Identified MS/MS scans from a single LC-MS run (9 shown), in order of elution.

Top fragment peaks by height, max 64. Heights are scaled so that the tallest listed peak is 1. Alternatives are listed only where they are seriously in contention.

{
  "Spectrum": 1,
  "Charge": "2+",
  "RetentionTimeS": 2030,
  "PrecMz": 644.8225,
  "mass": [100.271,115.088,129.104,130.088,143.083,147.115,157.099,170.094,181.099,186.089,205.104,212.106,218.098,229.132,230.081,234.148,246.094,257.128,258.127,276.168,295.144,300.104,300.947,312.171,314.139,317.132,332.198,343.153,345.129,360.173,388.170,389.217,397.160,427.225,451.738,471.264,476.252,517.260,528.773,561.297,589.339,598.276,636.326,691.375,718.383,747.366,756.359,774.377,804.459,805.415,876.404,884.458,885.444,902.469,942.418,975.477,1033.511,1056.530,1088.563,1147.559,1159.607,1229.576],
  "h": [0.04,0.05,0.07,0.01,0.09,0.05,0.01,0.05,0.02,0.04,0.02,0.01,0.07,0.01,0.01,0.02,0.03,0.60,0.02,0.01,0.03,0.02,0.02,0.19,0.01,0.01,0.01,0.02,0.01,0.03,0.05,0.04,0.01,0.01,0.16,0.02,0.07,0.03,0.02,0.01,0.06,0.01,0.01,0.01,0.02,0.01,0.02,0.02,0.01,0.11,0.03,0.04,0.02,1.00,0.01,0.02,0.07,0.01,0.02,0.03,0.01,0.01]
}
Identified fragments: 129.104 is y1-H2O | 130.088 is y1-NH3 | 147.115 is y1 | 205.104 is a2 | 234.148 is y2 | 471.264 is y8 2+ | 528.773 is y9 2+ | 598.276 is b5 | 691.375 is y6 | 804.459 is y7 | 942.418 is b8 | 1056.530 is y9
Candidates: {"TMDHLNTELSK": "high, 90%"}
Molecular formula: C53H89N15O20S | Intensity explained: 7% | Organism: Leuconostoc gasicomitatum
Looks chimeric with: AANMPSELSGGQK [z=2] - 143.083 is b2 | 257.128 is b3 | 332.198 is y3 | 388.170 is b4 | 389.217 is y4 | 476.252 is y5 | 589.339 is y6 | 718.383 is y7 | 805.415 is y8 | 902.469 is y9 | 1033.511 is y10 | 1147.559 is y11

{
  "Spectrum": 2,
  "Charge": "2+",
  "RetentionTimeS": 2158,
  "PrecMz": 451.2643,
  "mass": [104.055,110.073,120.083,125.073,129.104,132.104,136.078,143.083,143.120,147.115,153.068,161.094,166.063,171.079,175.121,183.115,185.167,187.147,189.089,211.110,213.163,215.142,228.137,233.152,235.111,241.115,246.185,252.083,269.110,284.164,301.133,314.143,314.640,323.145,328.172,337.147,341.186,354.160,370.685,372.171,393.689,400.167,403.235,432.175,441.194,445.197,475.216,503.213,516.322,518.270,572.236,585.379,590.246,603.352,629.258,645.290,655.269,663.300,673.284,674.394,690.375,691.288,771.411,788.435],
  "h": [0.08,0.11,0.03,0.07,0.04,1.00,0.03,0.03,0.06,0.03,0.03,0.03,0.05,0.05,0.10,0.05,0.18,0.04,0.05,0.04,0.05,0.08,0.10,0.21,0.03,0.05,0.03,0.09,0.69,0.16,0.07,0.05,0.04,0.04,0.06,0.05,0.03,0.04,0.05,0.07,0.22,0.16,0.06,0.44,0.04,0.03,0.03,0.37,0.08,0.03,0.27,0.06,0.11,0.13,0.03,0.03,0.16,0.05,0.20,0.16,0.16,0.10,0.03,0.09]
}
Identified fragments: 175.121 is y1 | 211.110 is b2-NH3 | 228.137 is b2 | 403.235 is y3 | 516.322 is y4 | 603.352 is y5 | 674.394 is y6 | 771.411 is y7-NH3 | 788.435 is y7
Candidates: {"LNASLVER": "high, 90%"}
Molecular formula: C38H68N12O13 | Intensity explained: 11%

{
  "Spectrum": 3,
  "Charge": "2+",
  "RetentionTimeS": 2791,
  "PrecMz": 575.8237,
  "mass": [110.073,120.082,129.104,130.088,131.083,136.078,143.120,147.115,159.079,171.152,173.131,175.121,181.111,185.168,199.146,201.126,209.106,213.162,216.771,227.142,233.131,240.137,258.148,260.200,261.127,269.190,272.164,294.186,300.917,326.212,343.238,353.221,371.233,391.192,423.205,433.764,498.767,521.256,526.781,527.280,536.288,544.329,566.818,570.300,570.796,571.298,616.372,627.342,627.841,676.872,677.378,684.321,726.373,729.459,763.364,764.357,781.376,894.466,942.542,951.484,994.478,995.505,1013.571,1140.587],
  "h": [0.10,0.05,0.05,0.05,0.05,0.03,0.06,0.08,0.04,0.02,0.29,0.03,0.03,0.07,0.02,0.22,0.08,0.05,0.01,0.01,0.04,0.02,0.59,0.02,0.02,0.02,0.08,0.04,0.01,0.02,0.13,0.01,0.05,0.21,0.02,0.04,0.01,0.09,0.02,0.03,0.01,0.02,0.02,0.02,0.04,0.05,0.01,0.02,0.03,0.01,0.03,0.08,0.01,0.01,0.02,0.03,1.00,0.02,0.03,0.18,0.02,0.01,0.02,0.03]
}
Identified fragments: 110.073 is immonium H | 120.082 is immonium F | 129.104 is y1-H2O | 130.088 is y1-NH3 | 147.115 is y1 | 181.111 is a2 | 209.106 is b2 | 294.186 is y2 | 566.818 is precursor-H2O 2+ | 726.373 is b7-H2O | 942.542 is y8 | 1013.571 is y9
Candidates: {"HATFVSTIFK": "high, 90%"}
Molecular formula: C55H83N13O14 | Intensity explained: 12%

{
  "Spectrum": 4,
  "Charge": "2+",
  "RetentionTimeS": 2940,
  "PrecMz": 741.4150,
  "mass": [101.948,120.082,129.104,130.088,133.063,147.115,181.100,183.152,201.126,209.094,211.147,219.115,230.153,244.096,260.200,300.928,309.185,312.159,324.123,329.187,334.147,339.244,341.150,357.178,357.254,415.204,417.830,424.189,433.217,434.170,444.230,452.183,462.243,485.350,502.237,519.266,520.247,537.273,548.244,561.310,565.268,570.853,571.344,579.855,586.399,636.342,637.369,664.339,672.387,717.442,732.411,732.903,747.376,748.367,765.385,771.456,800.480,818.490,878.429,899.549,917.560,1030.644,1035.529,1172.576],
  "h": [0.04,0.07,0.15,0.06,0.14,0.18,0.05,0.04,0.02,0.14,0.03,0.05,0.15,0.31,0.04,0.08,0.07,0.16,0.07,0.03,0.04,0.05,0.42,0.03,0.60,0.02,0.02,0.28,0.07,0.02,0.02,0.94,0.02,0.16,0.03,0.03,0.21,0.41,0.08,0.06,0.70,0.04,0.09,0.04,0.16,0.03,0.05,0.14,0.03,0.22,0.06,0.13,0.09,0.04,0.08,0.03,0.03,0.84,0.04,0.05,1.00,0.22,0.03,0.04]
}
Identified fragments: 129.104 is y1-H2O | 130.088 is y1-NH3 | 147.115 is y1 | 181.100 is a2 | 183.152 is int(PL-CO) | 201.126 is int(VT) | 209.094 is b2 | 211.147 is int(PL) | 230.153 is int(TK) | 244.096 is int(DQ) | 260.200 is y2 | 324.123 is b3 | 334.147 is int(TMT) | 339.244 is y3-H2O | 341.150 is int(PDQ) | 357.178 is int(DQI) | 357.254 is y3 | 424.189 is a4 | 433.217 is int(VTMT) | 434.170 is b4-H2O | 452.183 is b4 | 462.243 is int(TMTK) | 485.350 is y4 | 537.273 is a5 | 548.244 is b5-NH3 | 565.268 is b5 | 570.853 is y10-H2O 2+ | 571.344 is y10-NH3 2+ | 579.855 is y10 2+ | 586.399 is y5 | 636.342 is a6 | 637.369 is y11 2+ | 664.339 is b6 | 717.442 is y6 | 732.411 is precursor-H2O 2+ | 732.903 is precursor-NH3 2+ | 747.376 is b7-H2O | 748.367 is b7-NH3 | 765.385 is b7 | 800.480 is y7-H2O | 818.490 is y7 | 899.549 is y8-H2O | 917.560 is y8 | 1030.644 is y9
Candidates: {"[Gln->pyro-Glu]-QPDQIVTMTKPLK": "very high, 99%"}
Molecular formula: C66H112N16O20S | Intensity explained: 88% | Organism: Leuconostoc gasicomitatum

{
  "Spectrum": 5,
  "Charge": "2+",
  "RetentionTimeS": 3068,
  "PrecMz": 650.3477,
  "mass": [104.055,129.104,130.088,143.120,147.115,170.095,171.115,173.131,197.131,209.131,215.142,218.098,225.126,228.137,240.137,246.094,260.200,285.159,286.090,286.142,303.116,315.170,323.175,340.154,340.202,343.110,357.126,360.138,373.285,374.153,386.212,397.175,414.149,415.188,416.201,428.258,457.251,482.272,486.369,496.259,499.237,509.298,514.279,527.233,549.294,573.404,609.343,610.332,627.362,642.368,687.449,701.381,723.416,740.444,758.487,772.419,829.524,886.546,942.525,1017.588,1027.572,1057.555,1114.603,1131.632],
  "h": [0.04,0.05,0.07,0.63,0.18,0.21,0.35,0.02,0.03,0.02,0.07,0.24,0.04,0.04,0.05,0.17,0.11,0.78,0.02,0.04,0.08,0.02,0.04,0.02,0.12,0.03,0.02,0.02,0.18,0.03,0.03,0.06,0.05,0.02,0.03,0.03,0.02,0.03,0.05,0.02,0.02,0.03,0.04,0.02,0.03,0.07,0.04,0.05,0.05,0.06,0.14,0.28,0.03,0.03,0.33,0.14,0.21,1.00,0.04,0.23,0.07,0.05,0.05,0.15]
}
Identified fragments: 215.142 is a2 | 225.126 is b2-H2O | 340.154 is b3-H2O | 397.175 is b4-H2O | 415.188 is b4 | 701.381 is y6 | 772.419 is y7 | 942.525 is y9 | 1057.555 is y10
Candidates: {"ELDGLAPFANPR": "high, 90%"}
Molecular formula: C58H90N16O18 | Intensity explained: 10%

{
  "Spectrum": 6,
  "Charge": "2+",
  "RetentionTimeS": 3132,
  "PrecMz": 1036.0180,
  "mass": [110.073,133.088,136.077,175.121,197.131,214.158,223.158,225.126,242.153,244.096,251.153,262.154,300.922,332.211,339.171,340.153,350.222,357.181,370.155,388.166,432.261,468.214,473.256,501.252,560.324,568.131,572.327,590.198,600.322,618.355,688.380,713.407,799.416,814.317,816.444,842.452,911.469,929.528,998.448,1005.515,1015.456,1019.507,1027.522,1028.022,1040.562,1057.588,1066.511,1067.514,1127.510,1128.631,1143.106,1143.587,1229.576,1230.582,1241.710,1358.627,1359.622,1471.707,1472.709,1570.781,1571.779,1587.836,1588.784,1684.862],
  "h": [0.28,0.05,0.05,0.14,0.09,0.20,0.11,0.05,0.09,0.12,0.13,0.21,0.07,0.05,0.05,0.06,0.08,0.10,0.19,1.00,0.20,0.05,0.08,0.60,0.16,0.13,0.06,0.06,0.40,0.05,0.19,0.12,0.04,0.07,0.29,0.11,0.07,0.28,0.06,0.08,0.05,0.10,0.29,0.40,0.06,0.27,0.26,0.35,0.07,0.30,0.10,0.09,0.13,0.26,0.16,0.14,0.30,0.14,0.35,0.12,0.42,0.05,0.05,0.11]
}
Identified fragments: 110.073 is immonium H | 136.077 is immonium Y | 175.121 is y1 | 350.222 is int(HIV) | 370.155 is b3-H2O | 388.166 is b3 | 473.256 is a4 | 501.252 is b4 | 572.327 is a5 | 600.322 is b5 | 713.407 is b6 | 842.452 is b7 | 1005.515 is b8 | 1066.511 is y9 | 1067.514 is y9 13C | 1229.576 is y10 | 1358.627 is y11 | 1471.707 is y12 | 1570.781 is y13
Candidates: {"SYHIVIEYPVQMYSGER": "high, 90%"}
Molecular formula: C94H139N23O28S | Intensity explained: 40%

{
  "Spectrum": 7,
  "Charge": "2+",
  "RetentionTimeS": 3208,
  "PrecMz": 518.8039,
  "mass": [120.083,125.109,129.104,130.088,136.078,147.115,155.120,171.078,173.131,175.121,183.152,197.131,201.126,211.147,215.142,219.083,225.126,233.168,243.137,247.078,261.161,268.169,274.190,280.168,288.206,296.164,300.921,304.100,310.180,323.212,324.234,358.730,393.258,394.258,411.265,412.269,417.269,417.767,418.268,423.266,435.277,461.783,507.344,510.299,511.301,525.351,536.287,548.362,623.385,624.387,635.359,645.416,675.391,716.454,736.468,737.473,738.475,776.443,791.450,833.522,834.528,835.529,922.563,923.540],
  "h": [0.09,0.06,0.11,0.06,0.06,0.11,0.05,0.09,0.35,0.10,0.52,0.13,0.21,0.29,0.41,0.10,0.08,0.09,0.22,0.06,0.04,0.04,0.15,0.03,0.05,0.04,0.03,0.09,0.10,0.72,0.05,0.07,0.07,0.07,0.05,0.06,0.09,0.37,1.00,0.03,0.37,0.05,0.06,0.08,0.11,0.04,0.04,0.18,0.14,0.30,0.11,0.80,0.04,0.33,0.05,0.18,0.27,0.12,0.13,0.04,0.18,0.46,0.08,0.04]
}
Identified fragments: 120.083 is immonium F | 129.104 is y1-H2O | 130.088 is y1-NH3 | 147.115 is y1 | 233.168 is a2 | 261.161 is b2 | 675.391 is y7 | 776.443 is y8
Candidates: {"IFTGMLGGLK": "high, 90%"}
Molecular formula: C48H81N11O12S | Intensity explained: 6% | Organism: Leuconostoc gasicomitatum

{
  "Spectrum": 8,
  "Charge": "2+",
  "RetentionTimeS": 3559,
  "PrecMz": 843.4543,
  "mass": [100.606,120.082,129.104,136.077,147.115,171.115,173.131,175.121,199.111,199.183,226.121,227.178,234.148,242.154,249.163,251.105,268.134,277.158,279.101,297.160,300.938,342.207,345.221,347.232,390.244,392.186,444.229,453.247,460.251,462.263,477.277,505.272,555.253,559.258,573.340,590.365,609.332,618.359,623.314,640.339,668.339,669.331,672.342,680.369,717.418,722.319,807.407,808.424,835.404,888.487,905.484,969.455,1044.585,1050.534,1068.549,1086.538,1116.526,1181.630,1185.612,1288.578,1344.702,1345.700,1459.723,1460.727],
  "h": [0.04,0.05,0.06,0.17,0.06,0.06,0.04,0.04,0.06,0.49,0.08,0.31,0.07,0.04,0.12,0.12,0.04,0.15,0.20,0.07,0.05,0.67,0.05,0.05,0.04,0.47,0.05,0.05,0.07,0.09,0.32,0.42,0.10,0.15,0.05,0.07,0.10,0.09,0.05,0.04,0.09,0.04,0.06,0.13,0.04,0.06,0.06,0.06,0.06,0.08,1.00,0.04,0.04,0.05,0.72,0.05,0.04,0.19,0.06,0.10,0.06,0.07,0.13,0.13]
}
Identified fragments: 120.082 is immonium F | 129.104 is y1-H2O | 136.077 is immonium Y | 147.115 is y1 | 199.183 is a2 | 226.121 is int(PQ) | 227.178 is b2 | 234.148 is y2 | 249.163 is int(YI-CO) | 251.105 is int(DY-CO) | 277.158 is int(YI) | 279.101 is int(DY) | 297.160 is int(PQA) | 342.207 is b3 | 347.232 is y3 | 392.186 is int(LDY) | 444.229 is int(PQAF) | 453.247 is y8 2+ | 462.263 is y4 | 477.277 is a4 | 505.272 is b4 | 555.253 is int(DYIY) | 559.258 is int(PQAFD) | 590.365 is a5 | 609.332 is y5 | 618.359 is b5 | 672.342 is int(PQAFDL) | 680.369 is y6 | 808.424 is y7 | 905.484 is y8 | 1050.534 is y9-H2O | 1068.549 is y9 | 1181.630 is y10 | 1344.702 is y11 | 1345.700 is y11 13C | 1459.723 is y12 | 1460.727 is y12 13C
Candidates: {"LLDYIYPQAFDLSK": "very high, 99%"}
Molecular formula: C81H120N16O23 | Intensity explained: 83% | Organism: Leuconostoc gasicomitatum

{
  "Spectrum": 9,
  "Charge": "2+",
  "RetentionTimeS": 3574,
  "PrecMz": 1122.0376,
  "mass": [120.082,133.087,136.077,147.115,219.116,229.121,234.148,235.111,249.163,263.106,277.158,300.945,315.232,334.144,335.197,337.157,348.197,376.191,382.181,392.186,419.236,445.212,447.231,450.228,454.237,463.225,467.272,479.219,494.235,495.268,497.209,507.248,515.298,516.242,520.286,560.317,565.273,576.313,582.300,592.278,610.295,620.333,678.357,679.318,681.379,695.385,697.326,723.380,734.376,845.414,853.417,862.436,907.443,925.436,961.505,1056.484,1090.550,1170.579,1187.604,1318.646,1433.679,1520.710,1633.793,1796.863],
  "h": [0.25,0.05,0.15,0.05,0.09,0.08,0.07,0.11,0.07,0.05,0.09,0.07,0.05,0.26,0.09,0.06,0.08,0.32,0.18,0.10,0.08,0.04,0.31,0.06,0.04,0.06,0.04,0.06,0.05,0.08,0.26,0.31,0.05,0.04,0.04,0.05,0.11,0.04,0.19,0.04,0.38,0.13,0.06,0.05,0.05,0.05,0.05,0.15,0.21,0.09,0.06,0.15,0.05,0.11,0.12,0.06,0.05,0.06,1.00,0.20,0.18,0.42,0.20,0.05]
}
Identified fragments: 120.082 is immonium F | 136.077 is immonium Y | 147.115 is y1 | 219.116 is int(FA) | 229.121 is b2 | 234.148 is y2 | 235.111 is int(AY) | 249.163 is int(YL-CO) | 263.106 is int(DF) | 277.158 is int(YL) | 334.144 is int(DFA) | 335.197 is y3 | 348.197 is a3 | 376.191 is b3 | 382.181 is int(FAY) | 419.236 is a4 | 447.231 is b4 | 450.228 is y4 | 454.237 is int(PEVQ) | 479.219 is int(YLSD) | 495.268 is int(FAYL) | 497.209 is int(DFAY) | 507.248 is y5 | 582.300 is a5 | 592.278 is b5-H2O | 610.295 is b5 | 620.333 is y6 | 695.385 is a6 | 723.380 is b6 | 734.376 is y7 | 845.414 is y8-NH3 | 862.436 is y8 | 925.436 is b8 | 961.505 is y9 | 1056.484 is b9 | 1090.550 is y10 | 1170.579 is y11-NH3 | 1187.604 is y11 | 1318.646 is y12 | 1433.679 is y13 | 1520.710 is y14 | 1633.793 is y15 | 1796.863 is y16
Candidates: {"LDFAYLSDMPEVQNLGDTSK": "high, 90%"}
Molecular formula: C98H151N23O35S | Intensity explained: 86% | Organism: Leuconostoc gasicomitatum

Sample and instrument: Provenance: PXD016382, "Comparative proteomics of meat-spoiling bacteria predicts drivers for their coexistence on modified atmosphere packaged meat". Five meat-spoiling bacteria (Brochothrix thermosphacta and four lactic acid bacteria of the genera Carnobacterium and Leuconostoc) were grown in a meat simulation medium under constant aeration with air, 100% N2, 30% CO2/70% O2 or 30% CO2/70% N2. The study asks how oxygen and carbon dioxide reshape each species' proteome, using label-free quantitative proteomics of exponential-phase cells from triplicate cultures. Recorded for this sample: material: bacterial cells; medium: meat simulation medium; time: exponential growth phase. Digestion of the proteins employed trypsin. Mass spectrometer Q Exactive HF-X, fragmentation HCD.